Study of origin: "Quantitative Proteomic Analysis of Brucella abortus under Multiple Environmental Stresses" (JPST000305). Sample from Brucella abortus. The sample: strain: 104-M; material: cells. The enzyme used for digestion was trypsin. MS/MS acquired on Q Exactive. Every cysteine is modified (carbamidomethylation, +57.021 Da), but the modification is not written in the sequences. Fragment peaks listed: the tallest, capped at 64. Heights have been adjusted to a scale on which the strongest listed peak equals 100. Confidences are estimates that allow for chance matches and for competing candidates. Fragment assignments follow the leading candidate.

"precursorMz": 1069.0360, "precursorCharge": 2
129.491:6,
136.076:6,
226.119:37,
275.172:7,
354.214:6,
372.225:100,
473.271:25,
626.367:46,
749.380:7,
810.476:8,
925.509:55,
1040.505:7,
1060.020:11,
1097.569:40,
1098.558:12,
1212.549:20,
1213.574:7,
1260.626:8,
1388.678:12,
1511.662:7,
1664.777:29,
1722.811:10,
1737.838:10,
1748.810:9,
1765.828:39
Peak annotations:
y(2) +QK	275.17
y(3) +P	372.23
y(4) +T	473.27
y(6) +FE	749.38
y(8) +YQ	1040.51
y(10) +GD	1212.55
b(5)	626.37
b(7) +AL	810.48
b(8) +D	925.51
b(10) +GD	1097.57
b(11) +Y	1260.63
b(12) +Q	1388.68
b(14) +FE	1664.78
b(15) +T	1765.83
y(3)-H2O	354.21
y(15)-NH3	1722.81
b(15)-NH3	1748.81
a(15)	1737.84
precursor-H2O^2+	1060.02
int PQ	226.12
Imm-Y	136.08
Peptide: RQILDALDGDYQFETPQK
Reliability: 99%
Also possible: none
PTMs: none | Molecular formula: C94H145N25O32 | Calculated monoisotopic mass: 2136.0487 Da | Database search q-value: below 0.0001 | Protein match: Trigger factor (tig, Q57DK9) | Protein positions: 294-311